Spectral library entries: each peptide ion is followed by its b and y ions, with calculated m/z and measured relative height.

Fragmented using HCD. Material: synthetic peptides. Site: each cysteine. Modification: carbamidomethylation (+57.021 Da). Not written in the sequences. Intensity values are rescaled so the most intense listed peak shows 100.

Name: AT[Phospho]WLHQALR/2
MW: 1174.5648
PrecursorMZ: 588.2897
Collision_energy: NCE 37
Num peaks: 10
175.119 17 y1
288.203 5 y2
312.682 31 y5^2
359.240 14 y3
369.224 8 y6^2
462.264 4 y7^2
487.299 45 y4
624.358 100 y5
737.442 55 y6
923.521 11 y7

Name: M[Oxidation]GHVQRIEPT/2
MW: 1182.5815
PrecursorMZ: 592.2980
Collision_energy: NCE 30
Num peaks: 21
120.066 6 y1
205.064 4 b2
217.118 100 y2
342.123 16 b3
346.161 3 y3
363.179 8 b6^2
419.721 8 b7^2
441.191 8 b4
484.243 84 b8^2
490.270 52 y8^2
518.780 6 y9^2
532.769 14 b9^2
569.250 4 b5
615.346 9 y5
725.351 4 b6
743.405 28 y6
838.435 9 b7
842.473 28 y7
967.478 58 b8
979.532 5 y8
1036.553 4 y9

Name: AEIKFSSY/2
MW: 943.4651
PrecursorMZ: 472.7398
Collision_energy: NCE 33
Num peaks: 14
182.081 100 y1
201.087 92 b2
269.113 44 y2
314.171 8 b3
356.145 5 y3
372.700 1 y6^2
442.266 2 b4
503.214 13 y4
589.334 10 b5
631.309 55 y5
676.366 8 b6
744.393 59 y6
763.398 6 b7
873.435 5 y7

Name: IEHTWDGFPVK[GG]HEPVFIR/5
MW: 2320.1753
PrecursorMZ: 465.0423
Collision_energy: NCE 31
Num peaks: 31
175.119 25 y1
218.139 5 y3^2
243.134 2 b2
288.203 28 y2
316.200 20 y5^2
334.164 1 b5^2
380.193 19 b3
380.721 2 y6^2
391.677 6 b6^2
420.188 8 b7^2
435.271 100 y3
445.923 22 y10^3
449.251 7 y7^2
481.241 8 b4
493.722 5 b8^2
534.340 14 y4
564.271 2 b13^3
570.320 38 y8^2
619.854 12 y9^2
631.393 55 y5
667.320 4 b5
668.380 70 y10^2
741.914 2 y11^2
760.435 17 y6
770.425 2 y12^2
782.347 4 b6
827.939 2 y13^2
839.368 27 b7
897.494 18 y7
986.437 6 b8
1139.632 2 y8

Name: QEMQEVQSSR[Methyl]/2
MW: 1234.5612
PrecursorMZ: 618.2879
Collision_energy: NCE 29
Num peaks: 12
189.135 14 y1
258.108 52 b2
276.167 14 y2
363.199 41 y3
389.149 35 b3
489.737 4 y8^2
491.257 81 y4
590.326 78 y5
719.368 86 y6
847.427 62 y7
978.467 100 y8
1107.510 14 y9